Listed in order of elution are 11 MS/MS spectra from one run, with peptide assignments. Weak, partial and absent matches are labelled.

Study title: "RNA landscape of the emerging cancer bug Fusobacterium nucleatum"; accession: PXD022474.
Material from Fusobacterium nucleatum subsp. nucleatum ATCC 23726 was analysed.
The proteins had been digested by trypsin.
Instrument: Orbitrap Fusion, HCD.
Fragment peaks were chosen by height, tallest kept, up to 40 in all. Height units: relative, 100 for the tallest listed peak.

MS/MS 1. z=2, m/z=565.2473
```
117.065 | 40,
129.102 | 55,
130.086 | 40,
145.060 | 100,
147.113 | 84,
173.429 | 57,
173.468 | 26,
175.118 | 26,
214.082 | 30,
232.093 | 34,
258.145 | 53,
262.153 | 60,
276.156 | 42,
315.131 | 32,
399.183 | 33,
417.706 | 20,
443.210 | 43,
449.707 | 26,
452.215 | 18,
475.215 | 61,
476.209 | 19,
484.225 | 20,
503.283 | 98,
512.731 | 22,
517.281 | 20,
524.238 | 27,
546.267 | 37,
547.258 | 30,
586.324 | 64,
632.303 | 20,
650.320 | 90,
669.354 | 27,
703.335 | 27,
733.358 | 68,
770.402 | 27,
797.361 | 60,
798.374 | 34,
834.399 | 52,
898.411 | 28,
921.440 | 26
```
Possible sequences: {"SGSTM[+15.9949]M[+15.9949]GGLEK": "99%"}
Mods: oxidation on M5 and oxidation on M6
Elemental formula: C43H76N12O19S2
Precursor error: +0.8 ppm
Intensity explained: 63%
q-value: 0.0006
Assignments: y1 at 147.113, y2 at 276.156, y5 at 503.283, y6 at 650.320, y7 at 797.361, y7++ at 399.183, y8 at 898.411, y8++ at 449.707, b2 at 145.060, b3 at 232.093, y1-H2O at 129.102, y1-NH3 at 130.086, y2-H2O at 258.145, y6-CH4SO at 586.324, y6-H2O at 632.303, y7-CH4SO at 733.358, y8-CH4SO++ at 417.706, y9-CH4SO at 921.440, y10-H2O++ at 512.731, b3-H2O at 214.082, b4-H2O at 315.131, a2 at 117.065

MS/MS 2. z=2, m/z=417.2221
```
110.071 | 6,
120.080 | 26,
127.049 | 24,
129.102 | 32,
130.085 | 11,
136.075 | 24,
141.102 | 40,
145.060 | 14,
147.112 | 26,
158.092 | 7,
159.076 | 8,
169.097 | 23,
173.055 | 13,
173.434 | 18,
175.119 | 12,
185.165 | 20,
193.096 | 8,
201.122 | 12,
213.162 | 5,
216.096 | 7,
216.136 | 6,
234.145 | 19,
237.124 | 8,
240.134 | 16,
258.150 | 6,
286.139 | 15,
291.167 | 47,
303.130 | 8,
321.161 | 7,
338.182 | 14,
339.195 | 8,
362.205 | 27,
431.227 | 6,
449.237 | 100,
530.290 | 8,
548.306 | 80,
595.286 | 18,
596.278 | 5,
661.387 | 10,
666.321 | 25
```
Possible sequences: {"GDIVSAGSK": "99%"}
Mods: none
Elemental formula: C34H60N10O14
Precursor error: +0.7 ppm
Intensity explained: 61%
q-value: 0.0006
Assignments: y1 at 147.112, y2 at 234.145, y3 at 291.167, y4 at 362.205, y5 at 449.237, y6 at 548.306, y7 at 661.387, b2 at 173.055, b3 at 286.139, y1-H2O at 129.102, y1-NH3 at 130.085, y2-H2O at 216.136, y5-H2O at 431.227, y6-H2O at 530.290, a2 at 145.060, a3 at 258.150, internal-SA at 159.076, internal-IV-CO at 185.165, internal-IV at 213.162, internal-SAG at 216.096, internal-SAGS at 303.130

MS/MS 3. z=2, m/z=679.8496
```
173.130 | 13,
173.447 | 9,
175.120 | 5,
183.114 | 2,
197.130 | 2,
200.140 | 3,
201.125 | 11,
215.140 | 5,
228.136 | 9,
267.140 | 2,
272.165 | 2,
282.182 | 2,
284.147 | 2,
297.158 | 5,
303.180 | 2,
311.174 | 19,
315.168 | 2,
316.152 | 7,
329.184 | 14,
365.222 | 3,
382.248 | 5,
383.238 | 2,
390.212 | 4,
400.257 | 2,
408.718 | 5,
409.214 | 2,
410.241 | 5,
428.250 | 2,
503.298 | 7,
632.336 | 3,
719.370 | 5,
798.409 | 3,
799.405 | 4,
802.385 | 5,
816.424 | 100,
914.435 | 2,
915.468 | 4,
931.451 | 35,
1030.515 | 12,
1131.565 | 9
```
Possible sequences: {"GGITVDPSELSQR": "99%"}
Mods: none
Elemental formula: C56H95N17O22
Precursor error: +0.7 ppm
Intensity explained: 87%
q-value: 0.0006
Assignments: y1 at 175.120, y2 at 303.180, y3 at 390.212, y4 at 503.298, y5 at 632.336, y6 at 719.370, y7 at 816.424, y7++ at 408.718, y8 at 931.451, y9 at 1030.515, y10 at 1131.565, b3 at 228.136, b4 at 329.184, b5 at 428.250, y7-H2O at 798.409, y7-NH3 at 799.405, y8-NH3 at 914.435, b4-H2O at 311.174, b5-H2O at 410.241, a3 at 200.140, a5 at 400.257, internal-TV-CO at 173.130, internal-TV-H2O at 183.114, internal-IT-H2O at 197.130, internal-TV at 201.125, internal-IT at 215.140, internal-TVD at 316.152

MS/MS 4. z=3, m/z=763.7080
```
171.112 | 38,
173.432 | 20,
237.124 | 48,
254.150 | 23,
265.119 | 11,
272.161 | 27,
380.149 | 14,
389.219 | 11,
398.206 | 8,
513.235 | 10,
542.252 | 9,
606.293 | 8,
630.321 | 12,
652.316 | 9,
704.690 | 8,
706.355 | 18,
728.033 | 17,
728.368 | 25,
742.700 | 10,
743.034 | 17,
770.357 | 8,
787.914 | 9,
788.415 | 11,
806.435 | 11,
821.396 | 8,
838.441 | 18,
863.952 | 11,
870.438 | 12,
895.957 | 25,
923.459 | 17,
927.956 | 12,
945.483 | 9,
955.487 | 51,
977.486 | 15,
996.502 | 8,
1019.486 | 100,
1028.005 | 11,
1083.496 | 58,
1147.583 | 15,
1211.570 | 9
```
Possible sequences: {"GLTYDTGGLSLKPTDSM[+15.9949]LTM[+15.9949]R": "90%"}
Mods: oxidation on M17 and oxidation on M20
Elemental formula: C96H161N25O35S2
Precursor error: -0.3 ppm
Intensity explained: 52%
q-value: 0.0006
Assignments: y6 at 770.357, y9 at 1083.496, y9++ at 542.252, y10 at 1211.570, y10++ at 606.293, y12++ at 706.355, y16++ at 870.438, y17++ at 927.956, b2 at 171.112, b3 at 272.161, y9-CH4SO at 1019.486, y10-CH4SO at 1147.583, y16-CH4SO++ at 838.441, y17-CH4SO++ at 895.957, b3-H2O at 254.150, internal-TYD at 380.149

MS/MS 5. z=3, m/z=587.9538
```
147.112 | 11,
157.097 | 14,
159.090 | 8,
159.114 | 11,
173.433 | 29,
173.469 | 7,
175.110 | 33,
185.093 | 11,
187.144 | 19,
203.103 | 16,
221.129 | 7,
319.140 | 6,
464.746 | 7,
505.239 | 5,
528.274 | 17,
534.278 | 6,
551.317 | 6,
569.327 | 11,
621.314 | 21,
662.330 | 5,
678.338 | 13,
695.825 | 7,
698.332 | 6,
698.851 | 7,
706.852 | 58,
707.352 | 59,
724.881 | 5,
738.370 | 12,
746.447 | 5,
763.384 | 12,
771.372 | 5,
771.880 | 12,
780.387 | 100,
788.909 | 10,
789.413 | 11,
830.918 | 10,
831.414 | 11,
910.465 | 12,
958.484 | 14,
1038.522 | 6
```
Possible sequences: {"TTFGNWQFTQGYRR": "90%"}
Mods: none
Elemental formula: C80H112N24O22
Precursor error: +0.7 ppm
Intensity explained: 70%
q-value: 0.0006
Assignments: y4 at 551.317, y8++ at 528.274, y9++ at 621.314, y10++ at 678.338, y11++ at 706.852, y12++ at 780.387, y13++ at 830.918, b2 at 203.103, y4-NH3 at 534.278, y5-NH3 at 662.330, y6-NH3 at 763.384, y7-NH3 at 910.465, y8-NH3 at 1038.522, y11-NH3++ at 698.332, y12-H2O++ at 771.372, y12-NH3++ at 771.880, b2-H2O at 185.093, a2 at 175.110, internal-FGN at 319.140, imm W at 159.090, y11++ M+1 at 707.352, y13++ M+1 at 831.414

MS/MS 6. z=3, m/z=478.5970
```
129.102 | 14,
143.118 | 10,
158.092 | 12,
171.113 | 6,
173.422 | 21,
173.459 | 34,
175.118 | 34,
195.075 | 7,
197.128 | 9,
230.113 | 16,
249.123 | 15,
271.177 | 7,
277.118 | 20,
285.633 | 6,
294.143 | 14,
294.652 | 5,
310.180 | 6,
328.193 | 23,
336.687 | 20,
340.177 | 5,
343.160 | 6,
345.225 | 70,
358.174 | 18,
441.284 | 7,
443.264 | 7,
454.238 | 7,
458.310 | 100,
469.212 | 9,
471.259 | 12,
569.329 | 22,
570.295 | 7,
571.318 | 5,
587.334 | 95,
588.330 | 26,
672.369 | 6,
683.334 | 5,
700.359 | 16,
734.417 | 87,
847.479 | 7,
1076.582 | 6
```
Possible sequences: {"TQKNDIFEIGLR": "99%"}
Mods: none
Elemental formula: C63H104N18O20
Precursor error: +1.2 ppm
Intensity explained: 63%
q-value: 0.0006
Assignments: y1 at 175.118, y3 at 345.225, y4 at 458.310, y6 at 734.417, y9 at 1076.582, b2 at 230.113, b5++ at 294.143, b6 at 700.359, y1-NH3 at 158.092, y2-NH3 at 271.177, y3-NH3 at 328.193, y4-NH3 at 441.284, b4-H2O at 454.238, b5-NH3++ at 285.633, b6-NH3 at 683.334, a6 at 672.369, internal-IG-CO at 143.118, internal-IG at 171.113, internal-FE-CO at 249.123, internal-FE at 277.118, internal-NDI at 343.160, internal-KND at 358.174, internal-KNDI at 471.259

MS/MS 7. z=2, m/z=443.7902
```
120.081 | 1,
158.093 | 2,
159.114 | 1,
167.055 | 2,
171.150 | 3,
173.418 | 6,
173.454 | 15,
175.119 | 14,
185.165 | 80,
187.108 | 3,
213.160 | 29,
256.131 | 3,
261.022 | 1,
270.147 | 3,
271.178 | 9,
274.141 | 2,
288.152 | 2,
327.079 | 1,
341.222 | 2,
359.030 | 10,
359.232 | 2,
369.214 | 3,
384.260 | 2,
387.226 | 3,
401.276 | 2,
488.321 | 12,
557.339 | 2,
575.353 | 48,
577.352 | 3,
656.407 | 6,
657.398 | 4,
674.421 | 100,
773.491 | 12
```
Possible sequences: {"LVVSSLIR": "99%"}
Mods: none
Elemental formula: C40H75N11O11
Precursor error: +1.2 ppm
Intensity explained: 85%
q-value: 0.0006
Assignments: y1 at 175.119, y4 at 488.321, y5 at 575.353, y6 at 674.421, y7 at 773.491, b2 at 213.160, y1-NH3 at 158.093, y2-NH3 at 271.178, y3-NH3 at 384.260, y5-H2O at 557.339, y6-H2O at 656.407, y6-NH3 at 657.398, a2 at 185.165, internal-VS-CO at 159.114, internal-VS at 187.108, internal-VSS-H2O at 256.131, internal-VSS at 274.141, internal-VSSL at 387.226

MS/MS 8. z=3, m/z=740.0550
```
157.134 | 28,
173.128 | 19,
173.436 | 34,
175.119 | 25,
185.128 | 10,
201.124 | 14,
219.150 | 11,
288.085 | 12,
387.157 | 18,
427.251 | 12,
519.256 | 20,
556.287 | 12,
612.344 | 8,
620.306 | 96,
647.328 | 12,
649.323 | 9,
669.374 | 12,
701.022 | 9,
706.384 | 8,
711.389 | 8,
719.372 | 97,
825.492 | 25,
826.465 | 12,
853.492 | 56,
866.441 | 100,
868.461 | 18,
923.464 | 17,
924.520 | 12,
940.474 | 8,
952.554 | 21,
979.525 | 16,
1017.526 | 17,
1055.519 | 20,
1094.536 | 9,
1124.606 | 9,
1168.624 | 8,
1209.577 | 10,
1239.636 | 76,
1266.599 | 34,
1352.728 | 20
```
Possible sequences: {"AIGDRVQIVGDDLFVTNTER": "99%"}
Mods: none
Elemental formula: C95H156N28O33
Precursor error: +1.9 ppm
Intensity explained: 76%
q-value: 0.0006
Assignments: y1 at 175.119, y4 at 519.256, y5 at 620.306, y6 at 719.372, y7 at 866.441, y8 at 979.525, y9 at 1094.536, y10 at 1209.577, y11 at 1266.599, y18++ at 1017.526, b2 at 185.128, b6 at 612.344, b8 at 853.492, b8++ at 427.251, b9 at 952.554, b11 at 1124.606, b12 at 1239.636, b13 at 1352.728, a2 at 157.134, a8 at 825.492, internal-VT-CO at 173.128, internal-VT at 201.124, internal-GDD at 288.085

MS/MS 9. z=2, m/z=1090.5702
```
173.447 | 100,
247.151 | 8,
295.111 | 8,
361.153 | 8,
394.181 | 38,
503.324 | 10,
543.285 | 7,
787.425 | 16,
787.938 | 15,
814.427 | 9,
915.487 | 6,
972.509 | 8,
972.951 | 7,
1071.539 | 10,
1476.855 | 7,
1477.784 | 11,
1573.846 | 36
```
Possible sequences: {"VFM[+15.9949]VNPPVELYDSAVKLDK": "60%"}
Assignments: y4 at 503.324, y14 at 1573.846, y14++ at 787.425, b3 at 394.181, internal-M[+15.9949]VN at 361.153

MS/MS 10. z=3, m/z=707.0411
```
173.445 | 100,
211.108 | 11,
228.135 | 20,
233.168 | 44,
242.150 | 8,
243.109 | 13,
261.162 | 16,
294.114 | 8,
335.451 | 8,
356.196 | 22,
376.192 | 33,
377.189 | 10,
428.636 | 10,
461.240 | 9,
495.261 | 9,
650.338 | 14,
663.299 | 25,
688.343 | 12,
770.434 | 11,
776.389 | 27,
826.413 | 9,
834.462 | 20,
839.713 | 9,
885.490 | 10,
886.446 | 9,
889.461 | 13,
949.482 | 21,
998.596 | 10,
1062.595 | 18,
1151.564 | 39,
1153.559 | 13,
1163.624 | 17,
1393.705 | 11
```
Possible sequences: {"LNQIGSLTETLDAIEM[+15.9949]AKR": "90%"}
Mods: oxidation on M16
Elemental formula: C89H155N25O32S
Precursor error: +1.1 ppm
Intensity explained: 26%
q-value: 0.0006
Assignments: y5 at 650.338, y7 at 834.462, y8 at 949.482, y10 at 1163.624, y12 at 1393.705, b2 at 228.135, b3 at 356.196, y8-CH4SO at 885.490, y12-H2O++ at 688.343, b2-NH3 at 211.108
Probable co-eluting peptide: FIDFLISDEGQK/2 at m/z 706.36, with b2 at 261.162, b3 at 376.192, y4 at 461.240, y6 at 663.299, y7 at 776.389, y10 at 1151.564

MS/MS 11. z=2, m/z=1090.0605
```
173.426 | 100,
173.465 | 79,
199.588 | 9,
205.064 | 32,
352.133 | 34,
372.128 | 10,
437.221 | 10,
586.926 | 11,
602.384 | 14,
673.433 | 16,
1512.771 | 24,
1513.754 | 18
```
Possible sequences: {"GM[+15.9949]FITTPEEQGIWAGTILAK": "60%"}
Assignments: y6 at 602.384, y7 at 673.433, b2 at 205.064, b3 at 352.133